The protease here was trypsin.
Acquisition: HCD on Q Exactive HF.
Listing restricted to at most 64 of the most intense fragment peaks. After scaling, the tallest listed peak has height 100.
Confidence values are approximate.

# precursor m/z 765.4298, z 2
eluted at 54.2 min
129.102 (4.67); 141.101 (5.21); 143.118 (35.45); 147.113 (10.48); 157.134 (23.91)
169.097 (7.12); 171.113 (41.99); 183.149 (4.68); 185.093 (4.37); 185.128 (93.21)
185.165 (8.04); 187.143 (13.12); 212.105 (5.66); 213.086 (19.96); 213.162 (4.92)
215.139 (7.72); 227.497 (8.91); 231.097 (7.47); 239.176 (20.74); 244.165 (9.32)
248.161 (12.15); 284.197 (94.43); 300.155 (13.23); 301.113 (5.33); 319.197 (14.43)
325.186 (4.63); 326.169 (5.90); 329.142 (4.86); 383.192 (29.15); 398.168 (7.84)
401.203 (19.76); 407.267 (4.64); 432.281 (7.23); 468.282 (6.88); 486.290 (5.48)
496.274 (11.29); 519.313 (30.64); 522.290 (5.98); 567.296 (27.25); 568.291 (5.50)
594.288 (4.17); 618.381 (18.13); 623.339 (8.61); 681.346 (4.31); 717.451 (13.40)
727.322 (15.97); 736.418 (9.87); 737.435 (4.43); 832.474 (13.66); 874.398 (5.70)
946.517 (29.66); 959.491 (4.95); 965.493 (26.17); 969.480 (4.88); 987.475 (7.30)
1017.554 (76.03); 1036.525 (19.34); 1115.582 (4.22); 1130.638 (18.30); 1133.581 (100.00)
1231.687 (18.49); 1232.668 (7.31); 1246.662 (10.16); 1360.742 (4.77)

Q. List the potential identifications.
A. ALVLPAGGDLTDFLK (confidence 99%)

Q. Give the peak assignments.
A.
y1 +K 147.113
y3 +FL 407.267
y4 +D 522.290
y5 +T 623.339
y6 +L 736.418
y9 +GGD 965.493
y10 +A 1036.525
y11 +P 1133.581
y11++ 567.296
y12 +L 1246.662
b2 +AL 185.128
b3 +V 284.197
y1-H2O 129.102
y11-H2O 1115.582
a2 157.134
int. PA-CO 141.101
int. PA 169.097
int. LT-CO 187.143
int. LT 215.139
int. AGGD 301.113
int. PAGGD 398.168

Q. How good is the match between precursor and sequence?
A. The calculated value is m/z 765.4323, and the resulting error is -3.3 ppm.

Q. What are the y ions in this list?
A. y1, y3, y4, y5, y6, y9, y10, y11 and y12.

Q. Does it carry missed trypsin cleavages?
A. No missed cleavages.

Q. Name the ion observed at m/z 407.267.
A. m/z 407.267 is identified as y3, representing the last 3 residues (FLK), charge 1+.